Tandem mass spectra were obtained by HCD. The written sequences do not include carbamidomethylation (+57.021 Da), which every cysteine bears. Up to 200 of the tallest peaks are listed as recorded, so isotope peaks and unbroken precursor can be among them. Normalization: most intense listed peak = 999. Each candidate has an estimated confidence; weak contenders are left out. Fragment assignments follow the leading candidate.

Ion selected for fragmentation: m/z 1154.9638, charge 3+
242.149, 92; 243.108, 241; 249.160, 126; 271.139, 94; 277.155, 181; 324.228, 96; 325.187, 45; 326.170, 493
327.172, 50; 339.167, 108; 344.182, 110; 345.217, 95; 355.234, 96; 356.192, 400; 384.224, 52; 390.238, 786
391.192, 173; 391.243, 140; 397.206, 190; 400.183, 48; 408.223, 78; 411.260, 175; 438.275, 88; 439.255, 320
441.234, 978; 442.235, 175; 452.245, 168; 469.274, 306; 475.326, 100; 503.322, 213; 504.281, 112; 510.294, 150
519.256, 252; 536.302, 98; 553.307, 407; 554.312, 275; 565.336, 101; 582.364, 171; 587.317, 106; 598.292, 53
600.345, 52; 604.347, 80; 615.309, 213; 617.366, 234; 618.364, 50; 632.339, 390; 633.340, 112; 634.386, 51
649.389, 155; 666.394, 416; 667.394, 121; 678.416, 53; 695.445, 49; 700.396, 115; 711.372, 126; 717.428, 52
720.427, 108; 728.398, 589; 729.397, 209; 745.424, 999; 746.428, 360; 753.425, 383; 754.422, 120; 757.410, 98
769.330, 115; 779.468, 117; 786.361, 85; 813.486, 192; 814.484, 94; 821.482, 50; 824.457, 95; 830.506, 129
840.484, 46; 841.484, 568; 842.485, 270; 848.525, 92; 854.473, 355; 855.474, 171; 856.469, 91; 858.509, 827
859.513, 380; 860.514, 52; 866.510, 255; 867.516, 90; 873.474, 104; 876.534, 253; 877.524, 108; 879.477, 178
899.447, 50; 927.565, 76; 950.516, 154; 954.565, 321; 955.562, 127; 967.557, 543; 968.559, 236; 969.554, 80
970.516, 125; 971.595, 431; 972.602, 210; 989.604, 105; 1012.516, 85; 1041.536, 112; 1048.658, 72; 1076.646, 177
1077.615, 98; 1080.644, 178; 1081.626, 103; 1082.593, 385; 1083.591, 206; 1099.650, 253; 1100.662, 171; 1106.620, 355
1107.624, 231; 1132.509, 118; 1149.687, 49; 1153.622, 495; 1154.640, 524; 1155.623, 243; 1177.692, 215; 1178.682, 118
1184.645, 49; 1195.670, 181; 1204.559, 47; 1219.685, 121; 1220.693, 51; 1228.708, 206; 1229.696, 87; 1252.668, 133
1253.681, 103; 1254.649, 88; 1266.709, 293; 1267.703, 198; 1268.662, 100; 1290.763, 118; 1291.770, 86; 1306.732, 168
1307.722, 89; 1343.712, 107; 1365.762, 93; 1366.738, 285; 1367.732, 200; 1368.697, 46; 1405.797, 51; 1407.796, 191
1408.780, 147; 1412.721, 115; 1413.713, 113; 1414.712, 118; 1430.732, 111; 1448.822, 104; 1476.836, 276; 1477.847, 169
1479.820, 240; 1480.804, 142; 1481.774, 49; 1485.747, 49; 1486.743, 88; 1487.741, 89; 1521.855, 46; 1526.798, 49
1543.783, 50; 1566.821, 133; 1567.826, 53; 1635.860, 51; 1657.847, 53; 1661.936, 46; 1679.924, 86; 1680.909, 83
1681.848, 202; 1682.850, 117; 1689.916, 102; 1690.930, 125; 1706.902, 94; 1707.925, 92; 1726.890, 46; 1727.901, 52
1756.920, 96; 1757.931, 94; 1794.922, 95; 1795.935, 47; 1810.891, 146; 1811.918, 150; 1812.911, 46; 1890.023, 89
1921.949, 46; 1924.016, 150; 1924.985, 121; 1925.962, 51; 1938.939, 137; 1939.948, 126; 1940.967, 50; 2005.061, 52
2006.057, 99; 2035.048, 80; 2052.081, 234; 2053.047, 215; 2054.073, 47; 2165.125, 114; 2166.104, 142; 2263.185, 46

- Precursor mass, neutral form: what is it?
  The expression (m/z − 1.00728) × 3 evaluates to 3461.870 Da.

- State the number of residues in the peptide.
  The peptide is 31 residues long.

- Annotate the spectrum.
  344.182 y3 +IPD | 441.234 y4 +P | 879.477 y8 | 950.516 y9 +A | 1106.620 y10 +R | 1219.685 y11 +L | 1306.732 y12 +S | 1407.796 y13 +T | 1706.902 y16 +ADL | 1480.804 y27^2 | 390.238 b3 +IIY | 503.322 b4 +L | 617.366 b5 +N | 745.424 b6 +Q | 858.509 b7 +L | 971.595 b8 +L | 1099.650 b9 +Q | 1228.708 b10 +E | 1343.712 b11 +D | 1430.732 b12 +S | 1657.847 b14 +LN | 1756.920 b15 +V | 326.170 y3-H2O | 536.302 y5-H2O | 1689.916 y16-NH3 | 600.345 b5-NH3 | 728.398 b6-NH3 | 840.484 b7-H2O | 841.484 b7-NH3 | 954.565 b8-NH3 | 1081.626 b9-H2O | 1412.721 b12-H2O | 1526.798 b13-NH3 | 1924.985 b17-H2O | 1925.962 b17-NH3 | 475.326 a4 | 717.428 a6 | 242.149 QL internal | 243.108 NQ internal | 249.160 IY-CO internal | 277.155 IY internal | 324.228 IPI internal | 355.234 QLL internal | 356.192 LNQ internal | 397.206 APLD internal | 400.183 NVAD internal | 439.255 PLDI internal | 469.274 LNQL internal | 504.281 IYLN internal | 519.256 YLNQ internal | 649.389 PLDIPI internal | 327.172 y3-H2O 13C | 391.243 b3 13C | 442.235 y4 13C | 618.364 b5 13C | 729.397 b6-NH3 13C | 746.428 b6 13C | 842.485 b7-NH3 13C | 859.513 b7 13C | 860.514 b7 13C2 | 955.562 b8-NH3 13C | 972.602 b8 13C | 1100.662 b9 13C | 1107.624 y10 13C | 1220.693 y11 13C | 1413.713 b12-H2O 13C | 1414.712 b12-H2O 13C2 | 1690.930 y16-NH3 13C | 1757.931 b15 13C

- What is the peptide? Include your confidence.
  IIYLNQLLQEDSLNVADLTSLRAPLDIPIPD
Probability correct: 98%